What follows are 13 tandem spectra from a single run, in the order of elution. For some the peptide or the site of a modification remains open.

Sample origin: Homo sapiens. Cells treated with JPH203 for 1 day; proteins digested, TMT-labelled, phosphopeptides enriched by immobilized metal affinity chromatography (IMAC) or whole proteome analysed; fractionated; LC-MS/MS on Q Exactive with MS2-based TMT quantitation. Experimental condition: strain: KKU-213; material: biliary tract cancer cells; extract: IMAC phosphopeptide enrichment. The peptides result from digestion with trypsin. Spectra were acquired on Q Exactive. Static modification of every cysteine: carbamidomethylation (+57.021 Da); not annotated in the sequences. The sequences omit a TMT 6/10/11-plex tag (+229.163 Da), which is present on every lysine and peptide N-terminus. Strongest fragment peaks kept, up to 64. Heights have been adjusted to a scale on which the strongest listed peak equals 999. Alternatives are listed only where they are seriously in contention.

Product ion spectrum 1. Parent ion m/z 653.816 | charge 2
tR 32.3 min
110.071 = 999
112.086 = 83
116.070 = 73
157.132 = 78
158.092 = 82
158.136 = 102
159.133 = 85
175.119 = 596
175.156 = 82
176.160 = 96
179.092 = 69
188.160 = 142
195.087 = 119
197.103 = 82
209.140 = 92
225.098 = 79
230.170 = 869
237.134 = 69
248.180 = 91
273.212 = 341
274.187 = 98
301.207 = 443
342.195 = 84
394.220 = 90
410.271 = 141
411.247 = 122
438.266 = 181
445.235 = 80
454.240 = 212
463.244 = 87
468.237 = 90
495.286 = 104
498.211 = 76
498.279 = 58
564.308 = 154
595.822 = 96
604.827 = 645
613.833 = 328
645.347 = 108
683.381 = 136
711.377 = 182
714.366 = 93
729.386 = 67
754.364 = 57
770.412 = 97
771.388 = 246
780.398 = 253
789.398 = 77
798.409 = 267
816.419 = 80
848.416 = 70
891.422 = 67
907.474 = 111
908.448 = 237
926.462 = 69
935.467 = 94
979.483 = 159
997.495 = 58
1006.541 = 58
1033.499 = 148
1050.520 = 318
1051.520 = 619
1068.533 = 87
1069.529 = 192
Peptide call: AHGS(ph)FSHVR
Reliability: very likely, 95%
Other possibilities: none
Ions assigned:
| m/z | ion |
|---|---|
| 110.071 | imm(H) |
| 112.086 | imm(R-NH3) |
| 158.092 | y1-NH3+ |
| 175.119 | y1+ |
| 195.087 | internal-HG |
| 197.103 | internal-SH-CO |
| 209.140 | internal-HV-CO |
| 225.098 | internal-SH |
| 230.170 | tag ion |
| 237.134 | internal-HV |
| 273.212 | a1+ |
| 274.187 | y2+ |
| 301.207 | b1+ |
| 394.220 | y3-NH3+ |
| 410.271 | a2+ |
| 411.247 | y3+ |
| 438.266 | b2+ |
| 468.237 | b7-H3PO4++ |
| 495.286 | b3+ |
| 498.279 | y4+ |
| 564.308 | b4-H3PO4+ |
| 604.827 | precursor-H3PO4++ |
| 645.347 | y5+ |
| 711.377 | b5-H3PO4+ |
| 714.366 | y6-H3PO4+ |
| 771.388 | y7-H3PO4+ |
| 798.409 | b6-H3PO4+ |
| 908.448 | y8-H3PO4+ |
| 935.467 | b7-H3PO4+ |

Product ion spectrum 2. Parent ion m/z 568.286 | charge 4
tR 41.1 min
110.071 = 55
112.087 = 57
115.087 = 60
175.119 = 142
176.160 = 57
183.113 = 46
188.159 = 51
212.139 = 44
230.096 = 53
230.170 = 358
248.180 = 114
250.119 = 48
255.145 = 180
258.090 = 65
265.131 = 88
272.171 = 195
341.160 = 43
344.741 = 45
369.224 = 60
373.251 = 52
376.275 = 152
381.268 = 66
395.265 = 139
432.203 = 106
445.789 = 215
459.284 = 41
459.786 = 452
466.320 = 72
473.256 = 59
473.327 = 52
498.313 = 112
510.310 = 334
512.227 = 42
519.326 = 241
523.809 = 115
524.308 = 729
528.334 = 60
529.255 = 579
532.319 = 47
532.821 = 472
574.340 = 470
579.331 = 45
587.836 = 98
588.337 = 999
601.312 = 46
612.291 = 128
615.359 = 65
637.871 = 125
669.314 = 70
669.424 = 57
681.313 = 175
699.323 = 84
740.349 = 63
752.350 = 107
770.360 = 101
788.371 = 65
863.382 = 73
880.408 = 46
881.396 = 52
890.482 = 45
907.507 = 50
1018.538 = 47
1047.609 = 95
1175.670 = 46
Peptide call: KTTEEQVQAST(ph)PCPR
Reliability: very likely, 90%
Other possibilities: KTTEEQVQAS(ph)TPCPR - long shot, 5%
Ions assigned (top candidate):
| m/z | ion |
|---|---|
| 112.087 | imm(R-NH3) |
| 175.119 | y1+ |
| 230.096 | internal-PC-CO |
| 230.170 | tag ion |
| 255.145 | y2-NH3+ |
| 258.090 | internal-PC |
| 265.131 | y4++ |
| 272.171 | y2+ |
| 344.741 | b2++ |
| 395.265 | b3++ |
| 432.203 | y3+ |
| 459.786 | b4++ |
| 512.227 | y4-NH3+ |
| 524.308 | b5++ |
| 529.255 | y4+ |
| 579.331 | b6-H2O++ |
| 588.337 | b6++ |
| 612.291 | y5-H3PO4+ |
| 637.871 | b7++ |
| 699.323 | y6-H3PO4+ |
| 770.360 | y7-H3PO4+ |
| 1047.609 | b5+ |
| 1175.670 | b6+ |

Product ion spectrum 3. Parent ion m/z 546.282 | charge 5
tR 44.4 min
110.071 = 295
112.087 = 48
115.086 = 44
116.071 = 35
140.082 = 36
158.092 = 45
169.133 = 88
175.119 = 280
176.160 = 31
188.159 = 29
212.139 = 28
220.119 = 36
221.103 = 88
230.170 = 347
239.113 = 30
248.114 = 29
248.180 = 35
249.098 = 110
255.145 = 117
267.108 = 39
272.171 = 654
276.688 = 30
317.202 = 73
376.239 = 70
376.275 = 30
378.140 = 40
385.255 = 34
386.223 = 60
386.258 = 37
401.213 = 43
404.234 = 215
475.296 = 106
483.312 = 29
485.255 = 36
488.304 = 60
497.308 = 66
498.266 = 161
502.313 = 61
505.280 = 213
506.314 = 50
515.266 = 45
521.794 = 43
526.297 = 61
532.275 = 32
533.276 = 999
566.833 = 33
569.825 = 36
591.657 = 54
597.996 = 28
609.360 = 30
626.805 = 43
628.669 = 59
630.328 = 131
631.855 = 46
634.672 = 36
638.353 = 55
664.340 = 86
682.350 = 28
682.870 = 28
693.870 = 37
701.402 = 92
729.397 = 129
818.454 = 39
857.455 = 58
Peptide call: SSEPVQHEESIRKPS(ph)PEPR
Reliability: likely, 65%
Other possibilities: SSEPVQHEES(ph)IRKPSPEPR - long shot, 30%
Ions assigned (top candidate):
| m/z | ion |
|---|---|
| 110.071 | imm(H) |
| 112.087 | imm(R-NH3) |
| 158.092 | y1-NH3+ |
| 175.119 | y1+ |
| 230.170 | tag ion |
| 239.113 | internal-HE-CO |
| 249.098 | internal-HE-H2O |
| 255.145 | y2-NH3+ |
| 267.108 | internal-HE |
| 272.171 | y2+ |
| 317.202 | b1+ |
| 376.239 | a2+ |
| 386.223 | b2-H2O+ |
| 401.213 | y3+ |
| 404.234 | b2+ |
| 498.266 | y4+ |
| 505.280 | a3+ |
| 515.266 | b3-H2O+ |
| 533.276 | b3+ |
| 626.805 | b9++ |
| 630.328 | b4+ |
| 664.340 | y6-H3PO4+ |
| 701.402 | a5+ |
| 729.397 | b5+ |
| 818.454 | y12-H3PO4++ |
| 857.455 | b6+ |

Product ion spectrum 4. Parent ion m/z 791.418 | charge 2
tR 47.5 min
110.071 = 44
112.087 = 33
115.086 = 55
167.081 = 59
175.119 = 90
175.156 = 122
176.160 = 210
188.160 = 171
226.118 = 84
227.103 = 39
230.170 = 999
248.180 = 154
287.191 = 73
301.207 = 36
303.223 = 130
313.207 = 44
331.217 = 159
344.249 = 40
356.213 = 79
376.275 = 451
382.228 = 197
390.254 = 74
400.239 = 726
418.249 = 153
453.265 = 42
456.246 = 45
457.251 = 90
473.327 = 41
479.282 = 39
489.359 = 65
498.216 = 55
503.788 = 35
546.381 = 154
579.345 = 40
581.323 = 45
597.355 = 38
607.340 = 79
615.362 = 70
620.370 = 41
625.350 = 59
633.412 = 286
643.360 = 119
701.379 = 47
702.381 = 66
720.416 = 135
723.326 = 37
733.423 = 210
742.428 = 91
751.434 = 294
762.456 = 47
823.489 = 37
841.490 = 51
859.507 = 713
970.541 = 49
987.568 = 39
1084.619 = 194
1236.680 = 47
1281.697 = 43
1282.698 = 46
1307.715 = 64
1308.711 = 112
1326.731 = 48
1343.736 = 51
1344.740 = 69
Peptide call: TS(ph)PQPESGIK
Reliability: near certain, 98%
Other possibilities: none
Ions assigned:
| m/z | ion |
|---|---|
| 226.118 | internal-PQ |
| 227.103 | internal-PE |
| 230.170 | tag ion |
| 303.223 | a1+ |
| 331.217 | b1+ |
| 376.275 | y1+ |
| 400.239 | b2-H3PO4+ |
| 489.359 | y2+ |
| 498.216 | b2+ |
| 546.381 | y3+ |
| 625.350 | b4-H3PO4+ |
| 633.412 | y4+ |
| 723.326 | b4+ |
| 742.428 | precursor-H3PO4++ |
| 762.456 | y5+ |
| 841.490 | y6-H2O+ |
| 859.507 | y6+ |
| 970.541 | y7-NH3+ |
| 987.568 | y7+ |
| 1084.619 | y8+ |

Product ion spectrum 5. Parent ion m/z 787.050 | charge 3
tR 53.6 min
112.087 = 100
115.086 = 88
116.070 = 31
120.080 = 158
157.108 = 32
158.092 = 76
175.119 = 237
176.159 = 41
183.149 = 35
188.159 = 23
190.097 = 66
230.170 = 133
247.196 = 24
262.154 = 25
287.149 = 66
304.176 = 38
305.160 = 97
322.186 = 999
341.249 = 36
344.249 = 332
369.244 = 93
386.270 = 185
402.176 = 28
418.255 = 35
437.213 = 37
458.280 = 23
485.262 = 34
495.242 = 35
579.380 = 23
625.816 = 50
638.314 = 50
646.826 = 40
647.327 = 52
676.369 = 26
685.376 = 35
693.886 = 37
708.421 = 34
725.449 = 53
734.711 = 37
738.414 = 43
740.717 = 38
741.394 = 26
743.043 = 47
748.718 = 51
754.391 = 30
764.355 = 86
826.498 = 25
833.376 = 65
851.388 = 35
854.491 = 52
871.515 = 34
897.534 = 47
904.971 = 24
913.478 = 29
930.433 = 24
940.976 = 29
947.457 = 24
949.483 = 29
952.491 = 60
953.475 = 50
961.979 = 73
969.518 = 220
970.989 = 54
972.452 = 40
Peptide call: RPLEEDFRRS(ph)PTEDFR
Reliability: near certain, 98%
Other possibilities: none
Ions assigned:
| m/z | ion |
|---|---|
| 112.087 | imm(R-NH3) |
| 120.080 | imm(F) |
| 157.108 | y1-H2O+ |
| 158.092 | y1-NH3+ |
| 175.119 | y1+ |
| 230.170 | tag ion |
| 304.176 | y2-H2O+ |
| 305.160 | y2-NH3+ |
| 322.186 | y2+ |
| 386.270 | b1+ |
| 437.213 | y3+ |
| 485.262 | b6++ |
| 495.242 | y8-H3PO4++ |
| 579.380 | b3-NH3+ |
| 646.826 | y10-H3PO4++ |
| 647.327 | y10-H3PO4++ isotope |
| 708.421 | b4-NH3+ |
| 725.449 | b4+ |
| 754.391 | precursor-H3PO4+++ |
| 764.355 | y6+ |
| 826.498 | a5+ |
| 833.376 | y7-H3PO4+ |
| 854.491 | b5+ |
| 952.491 | b6-NH3+ |
| 969.518 | b6+ |

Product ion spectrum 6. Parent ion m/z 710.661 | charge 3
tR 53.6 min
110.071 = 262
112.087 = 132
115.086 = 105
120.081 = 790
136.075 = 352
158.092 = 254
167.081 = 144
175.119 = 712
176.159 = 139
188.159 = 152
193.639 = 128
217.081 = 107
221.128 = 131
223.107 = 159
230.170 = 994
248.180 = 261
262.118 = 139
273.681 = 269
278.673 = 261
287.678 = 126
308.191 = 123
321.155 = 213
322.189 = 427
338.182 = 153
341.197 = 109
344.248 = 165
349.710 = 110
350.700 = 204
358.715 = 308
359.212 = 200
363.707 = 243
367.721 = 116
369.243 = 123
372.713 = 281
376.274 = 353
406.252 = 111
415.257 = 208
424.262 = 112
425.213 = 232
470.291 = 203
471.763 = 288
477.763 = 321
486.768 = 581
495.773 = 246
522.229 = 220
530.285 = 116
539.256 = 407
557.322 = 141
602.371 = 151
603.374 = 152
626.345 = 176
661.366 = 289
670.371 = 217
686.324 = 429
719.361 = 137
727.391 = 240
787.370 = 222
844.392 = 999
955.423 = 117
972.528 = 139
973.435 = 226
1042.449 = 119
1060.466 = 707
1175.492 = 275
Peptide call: RTSS(ph)TLDSEGTFNSYR
Reliability: likely, 70%
Other possibilities: RTS(ph)STLDSEGTFNSYR - long shot, 25%
Ions assigned (top candidate):
| m/z | ion |
|---|---|
| 112.087 | imm(R-NH3) |
| 120.081 | imm(F) |
| 136.075 | imm(Y) |
| 158.092 | y1-NH3+ |
| 175.119 | y1+ |
| 193.639 | b1++ |
| 217.081 | internal-SE |
| 230.170 | tag ion |
| 262.118 | internal-FN |
| 278.673 | b3-H2O++ |
| 287.678 | b3++ |
| 321.155 | y2-NH3+ |
| 322.189 | b4-H3PO4++ |
| 338.182 | y2+ |
| 372.713 | b5-H3PO4++ |
| 425.213 | y3+ |
| 470.291 | b2-NH3+ |
| 486.768 | b7-H3PO4++ |
| 522.229 | y4-NH3+ |
| 530.285 | b8-H3PO4++ |
| 539.256 | y4+ |
| 557.322 | b3-NH3+ |
| 686.324 | y5+ |
| 787.370 | y6+ |
| 844.392 | y7+ |
| 955.423 | y8-H2O+ |
| 972.528 | b7-H3PO4+ |
| 973.435 | y8+ |
| 1042.449 | y9-H2O+ |
| 1060.466 | y9+ |
| 1175.492 | y10+ |

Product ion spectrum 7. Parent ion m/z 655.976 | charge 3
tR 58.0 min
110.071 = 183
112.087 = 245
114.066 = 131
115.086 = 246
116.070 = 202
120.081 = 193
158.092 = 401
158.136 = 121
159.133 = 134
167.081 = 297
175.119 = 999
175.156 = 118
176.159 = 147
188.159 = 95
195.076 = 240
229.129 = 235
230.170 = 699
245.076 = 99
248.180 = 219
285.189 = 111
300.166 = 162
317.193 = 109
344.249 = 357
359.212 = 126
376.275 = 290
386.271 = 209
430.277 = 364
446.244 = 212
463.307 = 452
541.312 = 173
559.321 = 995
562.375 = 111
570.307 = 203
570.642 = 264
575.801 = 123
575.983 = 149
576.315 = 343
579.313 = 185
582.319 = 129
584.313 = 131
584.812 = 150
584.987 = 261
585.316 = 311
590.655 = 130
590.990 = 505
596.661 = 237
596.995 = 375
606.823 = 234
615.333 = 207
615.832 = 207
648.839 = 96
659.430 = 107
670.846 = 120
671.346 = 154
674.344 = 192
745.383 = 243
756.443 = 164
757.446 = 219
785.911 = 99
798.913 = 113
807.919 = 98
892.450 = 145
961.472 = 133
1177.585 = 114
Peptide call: RS(ph)RPTS(ph)FADELAAR
Reliability: toss-up, 55%
Other possibilities: RSRPT(ph)S(ph)FADELAAR - toss-up, 40%
Ions assigned (top candidate):
| m/z | ion |
|---|---|
| 112.087 | imm(R-NH3) |
| 120.081 | imm(F) |
| 158.092 | y1-NH3+ |
| 175.119 | y1+ |
| 229.129 | y2-NH3+ |
| 230.170 | tag ion |
| 300.166 | y3-NH3+ |
| 317.193 | y3+ |
| 386.271 | b1+ |
| 430.277 | y4+ |
| 541.312 | y5-H2O+ |
| 559.321 | y5+ |
| 674.344 | y6+ |
| 745.383 | y7+ |
| 892.450 | y8+ |
| 961.472 | y9-H3PO4+ |

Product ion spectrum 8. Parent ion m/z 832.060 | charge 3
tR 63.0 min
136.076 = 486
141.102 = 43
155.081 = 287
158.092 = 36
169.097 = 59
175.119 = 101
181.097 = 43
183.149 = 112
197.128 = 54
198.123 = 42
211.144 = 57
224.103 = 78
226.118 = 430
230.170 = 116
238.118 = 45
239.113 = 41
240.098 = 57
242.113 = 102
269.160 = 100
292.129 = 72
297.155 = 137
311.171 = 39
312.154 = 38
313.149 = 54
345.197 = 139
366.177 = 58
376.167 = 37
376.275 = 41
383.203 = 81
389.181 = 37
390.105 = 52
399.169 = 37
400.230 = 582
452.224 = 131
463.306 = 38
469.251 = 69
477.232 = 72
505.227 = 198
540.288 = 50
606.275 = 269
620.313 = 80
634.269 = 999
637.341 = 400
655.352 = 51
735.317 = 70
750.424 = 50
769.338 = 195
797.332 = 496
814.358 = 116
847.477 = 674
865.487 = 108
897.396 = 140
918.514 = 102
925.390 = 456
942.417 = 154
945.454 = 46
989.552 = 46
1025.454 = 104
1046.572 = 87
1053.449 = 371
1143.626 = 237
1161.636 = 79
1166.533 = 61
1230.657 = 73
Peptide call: DCEYQQISPGAAPLPAS(ph)PGAR
Reliability: near certain, 99%
Other possibilities: none
Ions assigned:
| m/z | ion |
|---|---|
| 136.076 | imm(Y) |
| 141.102 | internal-AP-CO |
| 155.081 | internal-PG |
| 158.092 | y1-NH3+ |
| 169.097 | internal-AP |
| 175.119 | y1+ |
| 183.149 | internal-PL-CO |
| 211.144 | internal-PL |
| 224.103 | internal-SPG-H2O |
| 226.118 | internal-PGA |
| 230.170 | tag ion |
| 242.113 | internal-SPG |
| 292.129 | internal-YQ |
| 297.155 | internal-PGAA |
| 313.149 | internal-SPGA |
| 345.197 | b1+ |
| 383.203 | y4-NH3+ |
| 400.230 | y4+ |
| 469.251 | y5-H3PO4+ |
| 477.232 | a2+ |
| 505.227 | b2+ |
| 540.288 | y6-H3PO4+ |
| 606.275 | a3+ |
| 634.269 | b3+ |
| 637.341 | y7-H3PO4+ |
| 735.317 | y7+ |
| 750.424 | y8-H3PO4+ |
| 769.338 | a4+ |
| 797.332 | b4+ |
| 847.477 | y9-H3PO4+ |
| 897.396 | a5+ |
| 918.514 | y10-H3PO4+ |
| 925.390 | b5+ |
| 945.454 | y9+ |
| 989.552 | y11-H3PO4+ |
| 1025.454 | a6+ |
| 1046.572 | y12-H3PO4+ |
| 1053.449 | b6+ |
| 1143.626 | y13-H3PO4+ |
| 1166.533 | b7+ |
| 1230.657 | y14-H3PO4+ |

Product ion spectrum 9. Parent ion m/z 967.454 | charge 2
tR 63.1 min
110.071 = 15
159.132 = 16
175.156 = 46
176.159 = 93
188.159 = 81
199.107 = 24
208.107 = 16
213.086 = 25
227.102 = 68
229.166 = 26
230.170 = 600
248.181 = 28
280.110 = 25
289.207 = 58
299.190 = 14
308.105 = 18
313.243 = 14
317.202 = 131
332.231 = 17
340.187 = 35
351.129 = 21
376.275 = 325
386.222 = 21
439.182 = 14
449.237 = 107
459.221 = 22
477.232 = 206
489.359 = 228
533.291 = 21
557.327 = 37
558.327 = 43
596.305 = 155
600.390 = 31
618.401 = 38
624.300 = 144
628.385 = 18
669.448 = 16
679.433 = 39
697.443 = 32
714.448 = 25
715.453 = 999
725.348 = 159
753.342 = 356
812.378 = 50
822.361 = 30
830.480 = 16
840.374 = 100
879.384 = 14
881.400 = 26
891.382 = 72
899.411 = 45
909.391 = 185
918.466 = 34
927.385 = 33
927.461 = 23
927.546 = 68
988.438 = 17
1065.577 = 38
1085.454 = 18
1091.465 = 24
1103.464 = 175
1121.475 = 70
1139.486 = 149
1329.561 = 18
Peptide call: SCFESS(ph)PDPELK
Reliability: near certain, 99%
Other possibilities: none
Ions assigned:
| m/z | ion |
|---|---|
| 199.107 | internal-PE-CO |
| 213.086 | internal-PD |
| 227.102 | internal-PE |
| 230.170 | tag ion |
| 280.110 | internal-CF-CO |
| 289.207 | a1+ |
| 308.105 | internal-CF |
| 317.202 | b1+ |
| 340.187 | internal-PEL |
| 376.275 | y1+ |
| 439.182 | internal-PDPE |
| 449.237 | a2+ |
| 459.221 | b2-H2O+ |
| 477.232 | b2+ |
| 489.359 | y2+ |
| 596.305 | a3+ |
| 600.390 | y3-H2O+ |
| 618.401 | y3+ |
| 624.300 | b3+ |
| 697.443 | y4-H2O+ |
| 715.453 | y4+ |
| 725.348 | a4+ |
| 753.342 | b4+ |
| 812.378 | a5+ |
| 822.361 | b5-H2O+ |
| 830.480 | y5+ |
| 840.374 | b5+ |
| 909.391 | b6-H3PO4+ |
| 918.466 | precursor-H3PO4++ |
| 1121.475 | b8-H3PO4+ |

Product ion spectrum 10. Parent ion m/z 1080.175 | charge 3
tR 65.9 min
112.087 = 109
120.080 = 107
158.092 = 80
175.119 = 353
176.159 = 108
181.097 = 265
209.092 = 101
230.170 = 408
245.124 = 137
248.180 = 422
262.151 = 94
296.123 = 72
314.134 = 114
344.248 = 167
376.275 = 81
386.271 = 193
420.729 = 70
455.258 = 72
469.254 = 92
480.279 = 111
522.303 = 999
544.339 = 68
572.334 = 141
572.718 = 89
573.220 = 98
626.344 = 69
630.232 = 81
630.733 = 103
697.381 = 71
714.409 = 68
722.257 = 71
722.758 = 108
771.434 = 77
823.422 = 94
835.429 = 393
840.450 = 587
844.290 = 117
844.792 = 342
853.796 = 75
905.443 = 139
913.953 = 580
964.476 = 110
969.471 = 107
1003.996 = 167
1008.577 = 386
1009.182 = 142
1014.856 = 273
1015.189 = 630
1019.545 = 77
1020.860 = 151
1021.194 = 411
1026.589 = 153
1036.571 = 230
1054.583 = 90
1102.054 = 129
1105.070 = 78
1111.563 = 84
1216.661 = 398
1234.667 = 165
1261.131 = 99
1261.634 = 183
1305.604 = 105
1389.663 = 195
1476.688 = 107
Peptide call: RGEAAGS(ph)PVPT(ph)PPRSPAQEEPTDFLSR
Reliability: very likely, 90%
Other possibilities: RGEAAGS(ph)PVPTPPRS(ph)PAQEEPTDFLSR - long shot, 5%
Ions assigned (top candidate):
| m/z | ion |
|---|---|
| 112.087 | imm(R-NH3) |
| 120.080 | imm(F) |
| 158.092 | y1-NH3+ |
| 175.119 | y1+ |
| 230.170 | tag ion |
| 245.124 | y2-NH3+ |
| 262.151 | y2+ |
| 296.123 | internal-PTD-H2O |
| 314.134 | internal-PTD |
| 386.271 | b1+ |
| 420.729 | b7-H3PO4++ |
| 469.254 | b8-H3PO4++ |
| 522.303 | y4+ |
| 544.339 | a3+ |
| 572.334 | b3+ |
| 626.344 | b4-NH3+ |
| 697.381 | b5-NH3+ |
| 714.409 | b5+ |
| 771.434 | b6+ |
| 835.429 | y7+ |
| 840.450 | b7-H3PO4+ |
| 905.443 | y16-NH3++ |
| 913.953 | y16++ |
| 964.476 | y8+ |
| 1003.996 | y18-H3PO4++ |
| 1036.571 | b9-H3PO4+ |
| 1102.054 | y20-H3PO4++ |
| 1389.663 | y12+ |
| 1476.688 | y13+ |

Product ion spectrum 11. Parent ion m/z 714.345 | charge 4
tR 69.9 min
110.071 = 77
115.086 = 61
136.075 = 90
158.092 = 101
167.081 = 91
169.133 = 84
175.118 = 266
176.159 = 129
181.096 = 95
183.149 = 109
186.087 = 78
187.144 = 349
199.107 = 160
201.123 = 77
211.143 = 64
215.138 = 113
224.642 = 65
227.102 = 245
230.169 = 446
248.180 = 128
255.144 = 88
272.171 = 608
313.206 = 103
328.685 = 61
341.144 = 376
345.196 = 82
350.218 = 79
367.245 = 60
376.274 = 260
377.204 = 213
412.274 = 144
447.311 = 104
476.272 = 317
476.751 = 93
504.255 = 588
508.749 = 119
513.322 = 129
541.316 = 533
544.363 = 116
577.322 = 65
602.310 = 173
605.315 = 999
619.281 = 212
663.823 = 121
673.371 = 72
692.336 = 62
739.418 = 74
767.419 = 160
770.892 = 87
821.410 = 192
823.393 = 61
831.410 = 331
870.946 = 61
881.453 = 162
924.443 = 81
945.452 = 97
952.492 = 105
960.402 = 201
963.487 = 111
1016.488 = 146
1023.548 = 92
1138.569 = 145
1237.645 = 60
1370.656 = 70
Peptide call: M(ox)VEPENAVTITPLRPEDDYS(ph)PR
Reliability: near certain, 99%
Other possibilities: none
Ions assigned:
| m/z | ion |
|---|---|
| 136.075 | imm(Y) |
| 158.092 | y1-NH3+ |
| 175.118 | y1+ |
| 181.096 | internal-TP-H2O |
| 183.149 | internal-PL-CO |
| 186.087 | internal-NA |
| 187.144 | internal-TI-CO |
| 199.107 | internal-TP |
| 201.123 | internal-VT |
| 211.143 | internal-PL |
| 215.138 | internal-TI |
| 227.102 | internal-EP |
| 230.169 | tag ion |
| 255.144 | y2-NH3+ |
| 272.171 | y2+ |
| 341.144 | internal-PEN |
| 367.245 | internal-PLR |
| 377.204 | b1+ |
| 412.274 | b2-CH4SO+ |
| 476.272 | b2+ |
| 504.255 | y4-H3PO4+ |
| 541.316 | b3-CH4SO+ |
| 577.322 | a3+ |
| 605.315 | b3+ |
| 619.281 | y5-H3PO4+ |
| 663.823 | y11-H3PO4++ |
| 770.892 | y13-H3PO4++ |
| 821.410 | y14-H3PO4++ |
| 831.410 | b5+ |
| 870.946 | y15-H3PO4++ |
| 881.453 | b6-CH4SO+ |
| 945.452 | b6+ |
| 952.492 | b7-CH4SO+ |
| 960.402 | y8-H3PO4+ |
| 963.487 | y17-H3PO4++ |
| 1016.488 | b7+ |

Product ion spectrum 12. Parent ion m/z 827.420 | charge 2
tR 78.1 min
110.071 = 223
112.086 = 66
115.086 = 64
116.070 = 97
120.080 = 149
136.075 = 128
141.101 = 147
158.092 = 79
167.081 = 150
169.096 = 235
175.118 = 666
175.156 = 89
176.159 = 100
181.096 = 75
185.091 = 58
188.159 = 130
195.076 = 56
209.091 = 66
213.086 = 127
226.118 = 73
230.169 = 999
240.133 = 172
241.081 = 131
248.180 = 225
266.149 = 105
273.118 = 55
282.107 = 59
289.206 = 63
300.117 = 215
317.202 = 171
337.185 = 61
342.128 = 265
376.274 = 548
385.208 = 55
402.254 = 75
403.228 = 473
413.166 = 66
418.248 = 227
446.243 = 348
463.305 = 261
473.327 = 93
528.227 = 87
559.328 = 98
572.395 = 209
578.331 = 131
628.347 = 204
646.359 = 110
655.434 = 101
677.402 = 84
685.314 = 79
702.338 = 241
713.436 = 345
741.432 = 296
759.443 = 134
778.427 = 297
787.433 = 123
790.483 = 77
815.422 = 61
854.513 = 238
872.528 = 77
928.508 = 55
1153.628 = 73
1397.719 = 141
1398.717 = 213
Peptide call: SEIS(ph)LLPSDIDR
Reliability: near certain, 99%
Other possibilities: none
Ions assigned:
| m/z | ion |
|---|---|
| 112.086 | imm(R-NH3) |
| 158.092 | y1-NH3+ |
| 175.118 | y1+ |
| 230.169 | tag ion |
| 273.118 | y2-NH3+ |
| 282.107 | internal-PSD-H2O |
| 289.206 | a1+ |
| 300.117 | internal-PSD |
| 317.202 | b1+ |
| 403.228 | y3+ |
| 418.248 | a2+ |
| 446.243 | b2+ |
| 528.227 | internal-PSDID |
| 559.328 | b3+ |
| 628.347 | b4-H3PO4+ |
| 685.314 | y6-NH3+ |
| 702.338 | y6+ |
| 741.432 | b5-H3PO4+ |
| 778.427 | precursor-H3PO4++ |
| 815.422 | y7+ |
| 854.513 | b6-H3PO4+ |
| 928.508 | y8+ |
| 1153.628 | b9-H3PO4+ |

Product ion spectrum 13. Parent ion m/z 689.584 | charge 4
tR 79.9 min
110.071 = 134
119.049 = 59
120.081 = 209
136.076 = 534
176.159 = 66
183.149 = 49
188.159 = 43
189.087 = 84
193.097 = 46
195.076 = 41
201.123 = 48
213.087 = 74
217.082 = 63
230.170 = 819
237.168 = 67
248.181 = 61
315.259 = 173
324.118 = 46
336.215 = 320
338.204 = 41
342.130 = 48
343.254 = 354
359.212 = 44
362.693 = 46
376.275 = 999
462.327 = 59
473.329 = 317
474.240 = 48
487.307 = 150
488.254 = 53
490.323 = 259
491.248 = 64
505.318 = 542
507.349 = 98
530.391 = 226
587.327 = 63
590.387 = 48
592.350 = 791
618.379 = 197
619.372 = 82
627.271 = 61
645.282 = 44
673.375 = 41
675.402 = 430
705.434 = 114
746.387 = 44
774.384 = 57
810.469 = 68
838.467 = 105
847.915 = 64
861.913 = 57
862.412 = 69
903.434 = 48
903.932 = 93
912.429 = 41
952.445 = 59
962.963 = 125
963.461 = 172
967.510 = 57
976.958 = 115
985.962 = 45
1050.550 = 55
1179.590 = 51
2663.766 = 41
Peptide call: LFQGYET(ph)EEREETELSEK
Reliability: very likely, 95%
Other possibilities: LFQGYETEEREET(ph)ELSEK - long shot, 5%
Ions assigned (top candidate):
| m/z | ion |
|---|---|
| 120.081 | imm(F) |
| 136.076 | imm(Y) |
| 189.087 | internal-SE-CO |
| 201.123 | internal-LS |
| 217.082 | internal-SE |
| 230.170 | tag ion |
| 315.259 | a1+ |
| 343.254 | b1+ |
| 376.275 | y1+ |
| 462.327 | a2+ |
| 487.307 | y2-H2O+ |
| 490.323 | b2+ |
| 505.318 | y2+ |
| 590.387 | a3+ |
| 592.350 | y3+ |
| 618.379 | b3+ |
| 675.402 | b4+ |
| 705.434 | y4+ |
| 810.469 | a5+ |
| 838.467 | b5+ |
| 861.913 | b12-H3PO4++ |
| 862.412 | b12-H3PO4++ isotope |
| 912.429 | b13-H3PO4++ |
| 967.510 | b6+ |
| 976.958 | b14-H3PO4++ |
| 1050.550 | b7-H3PO4+ |
| 1179.590 | b8-H3PO4+ |